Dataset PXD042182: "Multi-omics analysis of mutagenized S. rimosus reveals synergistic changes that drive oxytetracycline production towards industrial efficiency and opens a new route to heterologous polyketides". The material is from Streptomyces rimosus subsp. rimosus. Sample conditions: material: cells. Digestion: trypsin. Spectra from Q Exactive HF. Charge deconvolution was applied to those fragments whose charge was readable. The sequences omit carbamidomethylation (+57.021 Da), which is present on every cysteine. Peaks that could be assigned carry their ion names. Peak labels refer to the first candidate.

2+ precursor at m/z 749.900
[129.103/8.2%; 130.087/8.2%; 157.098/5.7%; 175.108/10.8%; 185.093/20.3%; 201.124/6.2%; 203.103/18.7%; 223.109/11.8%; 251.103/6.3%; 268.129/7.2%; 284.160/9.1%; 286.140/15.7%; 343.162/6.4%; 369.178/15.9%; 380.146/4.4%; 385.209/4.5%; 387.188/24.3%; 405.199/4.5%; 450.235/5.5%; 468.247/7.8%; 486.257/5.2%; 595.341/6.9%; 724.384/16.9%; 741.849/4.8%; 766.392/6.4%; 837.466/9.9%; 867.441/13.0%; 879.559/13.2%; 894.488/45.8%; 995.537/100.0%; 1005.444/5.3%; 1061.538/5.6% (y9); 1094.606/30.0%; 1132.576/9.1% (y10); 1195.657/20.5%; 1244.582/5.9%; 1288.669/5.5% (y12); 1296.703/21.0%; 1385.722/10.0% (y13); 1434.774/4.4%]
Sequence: IPGVASTETHIAFR
Est. probability: 0.90
Modifications: none; Chemical formula: C67H107N19O20; Calculated monoisotopic mass: 1497.7940 Da; Cleavages seen: 4 of 13; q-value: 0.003; From protein: DNA-binding transcriptional regulator AsnC (SRIMR7_30305, A0ABY3Z8G8); Organism: Streptomyces rimosus; Precursor neutral mass: 1497.785 Da; Stretches of unproven order: G3-V4, S6-R14